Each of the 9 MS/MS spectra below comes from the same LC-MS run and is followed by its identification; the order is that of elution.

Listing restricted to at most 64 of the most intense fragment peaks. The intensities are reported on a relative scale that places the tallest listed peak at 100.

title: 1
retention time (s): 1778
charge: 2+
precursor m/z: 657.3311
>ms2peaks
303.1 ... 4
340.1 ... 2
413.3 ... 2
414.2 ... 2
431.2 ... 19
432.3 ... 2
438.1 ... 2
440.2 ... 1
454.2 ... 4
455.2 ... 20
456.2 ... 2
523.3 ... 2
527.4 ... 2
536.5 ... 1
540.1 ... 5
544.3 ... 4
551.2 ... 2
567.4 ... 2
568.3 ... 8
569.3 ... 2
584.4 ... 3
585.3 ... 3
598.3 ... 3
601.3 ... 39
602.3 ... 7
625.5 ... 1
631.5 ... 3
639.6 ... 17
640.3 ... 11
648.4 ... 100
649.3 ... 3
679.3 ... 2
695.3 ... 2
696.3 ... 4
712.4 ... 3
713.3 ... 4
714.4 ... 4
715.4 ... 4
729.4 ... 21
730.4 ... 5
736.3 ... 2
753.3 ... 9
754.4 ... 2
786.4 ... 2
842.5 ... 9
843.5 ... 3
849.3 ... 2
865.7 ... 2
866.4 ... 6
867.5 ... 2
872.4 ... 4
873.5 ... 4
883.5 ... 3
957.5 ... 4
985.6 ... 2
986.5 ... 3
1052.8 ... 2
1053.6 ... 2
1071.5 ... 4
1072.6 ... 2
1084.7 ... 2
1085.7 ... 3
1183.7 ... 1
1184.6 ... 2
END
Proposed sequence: QNNDLQGLQQR
Posterior probability: 0.99
Fragment ions: {"648.4": "precursor-H2O^2", "601.3": "y5", "729.4": "y6", "455.2": "b4-NH3", "431.2": "y3", "842.5": "y7", "753.3": "b7-NH3", "568.3": "b5-NH3", "602.3": "y5 13C", "866.4": "b8-NH3", "730.4": "y6 13C", "713.3": "b6", "696.3": "b6-NH3", "1071.5": "y9", "303.1": "y2", "544.3": "y4", "454.2": "b4-H2O", "957.5": "y8", "585.3": "b5", "883.5": "b8", "712.4": "y6-NH3", "843.5": "y7 13C", "456.2": "b4-NH3 13C", "1053.6": "y9-H2O", "754.4": "b7-NH3 13C", "432.3": "y3 13C", "1072.6": "y9 13C", "569.3": "b5-NH3 13C", "340.1": "b3-NH3", "867.5": "b8-NH3 13C"}

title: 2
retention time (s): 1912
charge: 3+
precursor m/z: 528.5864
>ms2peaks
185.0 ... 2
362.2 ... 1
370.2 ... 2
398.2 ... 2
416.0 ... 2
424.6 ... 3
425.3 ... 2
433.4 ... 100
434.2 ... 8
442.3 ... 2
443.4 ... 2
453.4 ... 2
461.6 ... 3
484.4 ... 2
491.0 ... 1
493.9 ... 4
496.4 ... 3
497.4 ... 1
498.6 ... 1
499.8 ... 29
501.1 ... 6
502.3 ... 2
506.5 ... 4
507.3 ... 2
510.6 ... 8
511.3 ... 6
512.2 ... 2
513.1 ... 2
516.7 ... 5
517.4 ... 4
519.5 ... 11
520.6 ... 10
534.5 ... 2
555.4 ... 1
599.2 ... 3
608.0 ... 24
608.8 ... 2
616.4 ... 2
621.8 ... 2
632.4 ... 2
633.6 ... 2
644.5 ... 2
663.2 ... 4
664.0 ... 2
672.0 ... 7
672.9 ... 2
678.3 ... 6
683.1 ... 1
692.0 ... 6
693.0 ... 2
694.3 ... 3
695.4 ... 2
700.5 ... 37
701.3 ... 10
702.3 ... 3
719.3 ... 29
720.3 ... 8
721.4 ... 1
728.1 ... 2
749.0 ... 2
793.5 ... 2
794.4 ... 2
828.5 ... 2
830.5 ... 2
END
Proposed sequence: SPGQFSDYRVENGK
Posterior probability: 0.99
Fragment ions: {"433.4": "y7^2", "700.5": "y12^2", "499.8": "y13^3", "719.3": "b7 or b13^2", "608.0": "y10^2", "519.5": "b9^2", "510.6": "b9-H2O^2", "672.0": "y11^2", "517.4": "b5", "749.0": "y13^2", "370.2": "b4"}

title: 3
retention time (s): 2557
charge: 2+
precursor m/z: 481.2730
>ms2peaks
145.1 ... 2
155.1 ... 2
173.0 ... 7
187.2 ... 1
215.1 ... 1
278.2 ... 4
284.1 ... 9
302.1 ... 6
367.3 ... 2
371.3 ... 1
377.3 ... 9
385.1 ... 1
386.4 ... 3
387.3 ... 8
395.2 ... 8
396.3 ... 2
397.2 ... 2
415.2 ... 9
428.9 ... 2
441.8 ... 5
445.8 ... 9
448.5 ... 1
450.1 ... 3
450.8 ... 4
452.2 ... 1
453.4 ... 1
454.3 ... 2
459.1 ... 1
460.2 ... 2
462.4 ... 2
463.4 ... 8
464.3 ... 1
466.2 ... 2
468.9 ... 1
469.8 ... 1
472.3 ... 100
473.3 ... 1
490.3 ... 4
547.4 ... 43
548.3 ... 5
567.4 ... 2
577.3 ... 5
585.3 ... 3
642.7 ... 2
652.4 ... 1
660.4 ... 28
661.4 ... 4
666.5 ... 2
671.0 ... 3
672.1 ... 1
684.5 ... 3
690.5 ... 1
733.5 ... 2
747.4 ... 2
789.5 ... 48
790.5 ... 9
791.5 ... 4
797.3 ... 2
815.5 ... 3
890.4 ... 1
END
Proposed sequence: ATEIGIVMK
Posterior probability: 0.99
Fragment ions: {"789.5": "y7", "547.4": "y5", "660.4": "y6", "790.5": "y7 13C", "415.2": "b4", "284.1": "b3-H2O", "445.8": "y8^2", "377.3": "y3", "387.3": "a4", "395.2": "y7^2", "173.0": "b2", "302.1": "b3", "548.3": "y5 13C", "661.4": "y6 13C", "278.2": "y2", "490.3": "y4", "585.3": "b6", "815.5": "b8", "684.5": "b7", "454.3": "b5-H2O"}

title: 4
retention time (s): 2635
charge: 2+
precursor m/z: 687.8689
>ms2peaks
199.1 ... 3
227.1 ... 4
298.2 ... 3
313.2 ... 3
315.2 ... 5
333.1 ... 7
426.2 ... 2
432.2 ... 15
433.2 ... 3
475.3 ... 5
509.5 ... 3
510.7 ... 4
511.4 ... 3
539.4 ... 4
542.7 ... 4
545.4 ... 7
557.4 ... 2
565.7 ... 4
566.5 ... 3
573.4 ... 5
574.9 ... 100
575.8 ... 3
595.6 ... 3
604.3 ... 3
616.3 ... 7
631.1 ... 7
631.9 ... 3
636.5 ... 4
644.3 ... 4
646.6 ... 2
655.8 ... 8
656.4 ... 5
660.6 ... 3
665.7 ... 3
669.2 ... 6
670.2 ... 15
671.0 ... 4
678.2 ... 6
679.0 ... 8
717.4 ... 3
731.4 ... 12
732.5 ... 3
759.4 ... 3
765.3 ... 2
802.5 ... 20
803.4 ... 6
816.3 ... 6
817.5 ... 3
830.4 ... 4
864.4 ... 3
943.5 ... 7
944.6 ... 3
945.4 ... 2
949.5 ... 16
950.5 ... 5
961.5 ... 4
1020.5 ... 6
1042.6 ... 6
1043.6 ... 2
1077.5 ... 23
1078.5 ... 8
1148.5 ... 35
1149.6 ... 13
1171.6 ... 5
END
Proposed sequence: LIAGAM[Oxidation]ADAIVEGK
Posterior probability: 0.99
Fragment ions: {"574.9": "y12^2", "1148.5": "y12", "1077.5": "y11", "802.5": "y8", "949.5": "y9", "432.2": "y4", "1149.6": "y12 13C", "731.4": "y7", "1078.5": "y11 13C", "616.3": "y6", "333.1": "y3", "943.5": "b10", "803.4": "y8 13C", "1020.5": "y10", "1042.6": "b11", "950.5": "y9 13C", "1171.6": "b12", "573.4": "b6", "315.2": "y3-H2O", "644.3": "b7", "227.1": "b2", "830.4": "b9", "759.4": "b8", "199.1": "a2", "298.2": "b3", "433.2": "y4 13C", "944.6": "b10 13C", "732.5": "y7 13C", "1043.6": "b11 13C", "426.2": "b5"}

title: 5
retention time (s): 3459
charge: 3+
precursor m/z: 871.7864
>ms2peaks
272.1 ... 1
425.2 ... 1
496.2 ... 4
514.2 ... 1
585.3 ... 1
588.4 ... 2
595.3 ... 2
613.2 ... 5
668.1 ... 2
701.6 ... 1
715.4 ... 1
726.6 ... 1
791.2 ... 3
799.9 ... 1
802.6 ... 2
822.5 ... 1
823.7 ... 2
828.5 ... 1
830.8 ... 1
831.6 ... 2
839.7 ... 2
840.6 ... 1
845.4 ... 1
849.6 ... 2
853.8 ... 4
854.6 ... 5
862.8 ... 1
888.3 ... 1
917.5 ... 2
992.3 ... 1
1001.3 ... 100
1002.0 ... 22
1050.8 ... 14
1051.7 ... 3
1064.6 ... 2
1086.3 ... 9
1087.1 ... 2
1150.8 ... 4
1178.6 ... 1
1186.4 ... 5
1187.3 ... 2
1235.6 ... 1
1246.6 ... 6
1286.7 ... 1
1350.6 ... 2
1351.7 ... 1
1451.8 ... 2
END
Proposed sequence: EIAEAVPEEPLVLHGGSGIPEDQVK
Posterior probability: 0.90
Fragment ions: {"1001.3": "y19^2", "1050.8": "y20^2", "1086.3": "y21^2 or y11", "1186.4": "y23^2", "613.2": "b6", "1150.8": "y22^2", "496.2": "b5-H2O", "791.2": "y23^3", "823.7": "y16^2"}

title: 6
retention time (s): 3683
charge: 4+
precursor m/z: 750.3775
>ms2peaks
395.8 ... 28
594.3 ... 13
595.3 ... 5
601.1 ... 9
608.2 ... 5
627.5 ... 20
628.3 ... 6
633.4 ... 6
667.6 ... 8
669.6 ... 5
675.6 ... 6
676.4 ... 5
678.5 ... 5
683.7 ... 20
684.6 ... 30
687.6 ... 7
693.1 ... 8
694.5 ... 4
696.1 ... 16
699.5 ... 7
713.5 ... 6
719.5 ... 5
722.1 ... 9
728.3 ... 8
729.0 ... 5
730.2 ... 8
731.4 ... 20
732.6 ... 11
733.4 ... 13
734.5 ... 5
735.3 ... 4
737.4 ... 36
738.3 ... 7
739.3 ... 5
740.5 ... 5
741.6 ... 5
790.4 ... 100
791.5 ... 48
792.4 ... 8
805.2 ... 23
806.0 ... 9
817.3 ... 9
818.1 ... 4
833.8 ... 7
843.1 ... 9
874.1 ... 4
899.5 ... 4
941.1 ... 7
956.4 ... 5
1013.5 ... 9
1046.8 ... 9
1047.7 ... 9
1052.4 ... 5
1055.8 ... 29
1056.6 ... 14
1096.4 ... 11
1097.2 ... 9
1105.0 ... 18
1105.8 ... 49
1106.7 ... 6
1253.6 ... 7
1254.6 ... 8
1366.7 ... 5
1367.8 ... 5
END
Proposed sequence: IIQDYKDYDVLIEGNTDNVPVSTTSAK
Posterior probability: 0.90
Fragment ions: {"790.4": "y8", "791.5": "y8 13C", "1055.8": "b18^2", "395.8": "y8^2", "805.2": "b13^2", "627.5": "b10^2", "1105.0": "b19^2", "696.1": "y14^2", "733.4": "a6", "594.3": "y6", "817.3": "y16^2", "667.6": "y13^2", "1253.6": "b10", "941.1": "b16^2", "633.4": "b5", "1366.7": "b11", "1367.8": "b11 13C", "595.3": "y6 13C"}

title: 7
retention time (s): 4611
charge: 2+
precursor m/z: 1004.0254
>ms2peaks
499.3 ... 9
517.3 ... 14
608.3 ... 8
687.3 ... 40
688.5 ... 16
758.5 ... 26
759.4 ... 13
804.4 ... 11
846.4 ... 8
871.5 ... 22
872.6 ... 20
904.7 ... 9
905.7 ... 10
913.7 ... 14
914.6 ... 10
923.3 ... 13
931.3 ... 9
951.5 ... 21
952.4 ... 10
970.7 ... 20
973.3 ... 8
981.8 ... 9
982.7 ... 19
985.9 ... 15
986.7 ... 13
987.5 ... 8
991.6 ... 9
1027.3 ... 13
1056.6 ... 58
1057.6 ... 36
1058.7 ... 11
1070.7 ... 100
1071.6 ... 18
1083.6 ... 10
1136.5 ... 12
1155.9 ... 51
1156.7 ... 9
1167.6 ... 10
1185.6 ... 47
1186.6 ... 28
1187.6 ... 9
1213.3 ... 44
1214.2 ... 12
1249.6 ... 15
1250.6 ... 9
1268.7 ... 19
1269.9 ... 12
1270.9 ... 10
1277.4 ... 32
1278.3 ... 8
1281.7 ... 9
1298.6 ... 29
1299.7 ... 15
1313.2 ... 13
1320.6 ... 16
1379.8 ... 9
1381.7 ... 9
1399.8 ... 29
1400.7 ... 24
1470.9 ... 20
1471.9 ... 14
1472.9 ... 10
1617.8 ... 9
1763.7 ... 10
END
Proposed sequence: YPEFATLEGQLAGIEQLK
Posterior probability: 0.99
Fragment ions: {"1056.6": "y10", "1185.6": "y11", "687.3": "y6", "1057.6": "y10 13C", "1298.6": "y12", "1399.8": "y13", "1186.6": "y11 13C", "758.5": "y7", "1400.7": "y13 13C", "871.5": "y8", "951.5": "b8", "1470.9": "y14", "688.5": "y6 13C", "1320.6": "b12", "1249.6": "b11", "1299.7": "y12 13C", "517.3": "y4", "1471.9": "y14 13C", "759.4": "y7 13C", "1136.5": "b10", "804.4": "b7-H2O", "1167.6": "y11-H2O", "952.4": "b8 13C", "1281.7": "y12-NH3", "499.3": "y4-H2O", "1617.8": "y15", "1250.6": "b11 13C", "608.3": "b5"}

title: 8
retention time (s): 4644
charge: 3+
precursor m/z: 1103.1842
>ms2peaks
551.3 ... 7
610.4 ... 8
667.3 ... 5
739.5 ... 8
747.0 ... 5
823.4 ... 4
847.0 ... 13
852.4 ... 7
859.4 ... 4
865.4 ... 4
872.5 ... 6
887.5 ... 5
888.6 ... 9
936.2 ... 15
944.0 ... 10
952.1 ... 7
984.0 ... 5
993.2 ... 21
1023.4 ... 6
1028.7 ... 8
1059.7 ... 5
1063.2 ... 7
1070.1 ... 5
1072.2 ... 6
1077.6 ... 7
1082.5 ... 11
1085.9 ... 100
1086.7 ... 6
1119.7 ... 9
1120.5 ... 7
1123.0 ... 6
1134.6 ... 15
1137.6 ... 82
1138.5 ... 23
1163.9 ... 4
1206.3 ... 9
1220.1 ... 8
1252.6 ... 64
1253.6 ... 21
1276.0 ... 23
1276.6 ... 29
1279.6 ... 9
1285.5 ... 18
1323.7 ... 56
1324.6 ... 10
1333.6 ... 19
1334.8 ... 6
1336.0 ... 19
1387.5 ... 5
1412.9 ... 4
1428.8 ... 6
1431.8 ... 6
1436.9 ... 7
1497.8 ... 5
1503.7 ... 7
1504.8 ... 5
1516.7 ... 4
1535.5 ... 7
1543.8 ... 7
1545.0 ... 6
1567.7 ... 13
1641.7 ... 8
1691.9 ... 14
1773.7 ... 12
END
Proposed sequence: FLLYTNENQDNYQELVADPSTITDSNFR
Posterior probability: 0.90
Fragment ions: {"1085.9": "b18^2", "1137.6": "y10", "1252.6": "y11", "1323.7": "y12", "1276.0": "b22-H2O^2", "1138.5": "y10 13C", "993.2": "b16^2", "1253.6": "y11 13C", "1336.0": "y23^2 or b23^2", "1285.5": "b22^2", "1134.6": "b19^2", "1567.7": "b27^2", "1324.6": "y12 13C", "610.4": "a5", "739.5": "y6", "1028.7": "b17^2", "1436.9": "b25^2", "852.4": "y7", "984.0": "b16-H2O^2", "1497.8": "b12-H2O"}

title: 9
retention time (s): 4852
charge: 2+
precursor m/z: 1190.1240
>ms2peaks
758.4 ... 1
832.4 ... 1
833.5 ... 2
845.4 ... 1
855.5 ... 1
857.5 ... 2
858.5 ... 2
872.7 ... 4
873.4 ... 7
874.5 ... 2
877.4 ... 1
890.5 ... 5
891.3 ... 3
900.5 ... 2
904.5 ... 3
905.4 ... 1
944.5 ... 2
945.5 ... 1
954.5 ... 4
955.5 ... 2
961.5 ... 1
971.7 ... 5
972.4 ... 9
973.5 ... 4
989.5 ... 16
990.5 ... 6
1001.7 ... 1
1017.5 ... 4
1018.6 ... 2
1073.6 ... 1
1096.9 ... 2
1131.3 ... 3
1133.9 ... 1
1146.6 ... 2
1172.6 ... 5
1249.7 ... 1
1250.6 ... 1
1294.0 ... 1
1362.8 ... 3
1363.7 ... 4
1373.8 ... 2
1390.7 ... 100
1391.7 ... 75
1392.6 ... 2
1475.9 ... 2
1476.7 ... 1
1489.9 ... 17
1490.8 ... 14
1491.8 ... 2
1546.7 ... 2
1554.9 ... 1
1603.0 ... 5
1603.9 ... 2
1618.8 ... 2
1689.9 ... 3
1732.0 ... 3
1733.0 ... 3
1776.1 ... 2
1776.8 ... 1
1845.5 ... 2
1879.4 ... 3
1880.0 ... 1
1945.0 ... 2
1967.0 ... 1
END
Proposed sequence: DNIASFELVPYILAAASSVAEAK
Posterior probability: 0.99
Fragment ions: {"1390.7": "y14", "1391.7": "y14 13C", "1489.9": "y15", "989.5": "b9", "1490.8": "y15 13C", "972.4": "b9-NH3", "873.4": "b8-NH3", "990.5": "b9 13C", "1603.0": "y16", "971.7": "b9-H2O", "890.5": "b8", "973.5": "b9-NH3 13C", "1017.5": "y11", "1732.0": "y17", "1733.0": "y17 13C", "891.3": "b8 13C", "904.5": "y10", "1362.8": "b12", "874.5": "b8-NH3 13C", "1945.0": "b19-NH3", "1603.9": "y16 13C", "1546.7": "b14", "1475.9": "b13", "1018.6": "y11 13C", "905.4": "y10 13C", "1476.7": "b13 13C"}

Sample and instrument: Proteins were proteolysed with trypsin. The measurements used LTQ Orbitrap Velos as the mass spectrometer and CID for fragmentation. MS2 resolution: low (0.5 m/z tolerance).